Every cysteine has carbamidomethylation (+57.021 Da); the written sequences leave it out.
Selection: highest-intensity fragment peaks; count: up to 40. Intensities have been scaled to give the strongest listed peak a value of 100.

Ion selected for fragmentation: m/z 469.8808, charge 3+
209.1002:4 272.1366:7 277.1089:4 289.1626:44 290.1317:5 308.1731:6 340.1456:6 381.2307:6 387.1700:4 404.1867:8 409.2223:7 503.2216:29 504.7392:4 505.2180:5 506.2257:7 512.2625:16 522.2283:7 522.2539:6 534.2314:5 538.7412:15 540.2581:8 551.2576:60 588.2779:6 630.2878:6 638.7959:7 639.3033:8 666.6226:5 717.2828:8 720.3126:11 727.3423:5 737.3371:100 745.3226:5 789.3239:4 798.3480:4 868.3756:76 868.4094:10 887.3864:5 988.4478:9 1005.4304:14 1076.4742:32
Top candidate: MTVAHMWFDNR
Assignment confidence: firm
PTMs: none; Chemical formula: C62H90N18O16S2; Precursor mass error: -1.3 ppm; Intensity explained: 82%; Bonds covered: 9 of 10; Precursor neutral mass: 1406.621 Da
Marked peaks:
272.1366 → y2-NH3
289.1626 → y2
308.1731 → int. VAH
340.1456 → int. AHM
404.1867 → y3
409.2223 → int. TVAH
503.2216 → y7 2+
512.2625 → a5
522.2539 → b5-H2O
534.2314 → y4-NH3
538.7412 → y8 2+
540.2581 → b5
551.2576 → y4
588.2779 → y9 2+
630.2878 → y10-NH3 2+
638.7959 → y10 2+
639.3033 → y10 2+ M+1
720.3126 → y5-NH3
737.3371 → y5
868.3756 → y6
1005.4304 → y7
1076.4742 → y8

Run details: Origin (species): Adineta vaga. Recorded for this sample: material: whole animal soluble protein extract. The digestion used trypsin. Data acquired on timsTOF Pro.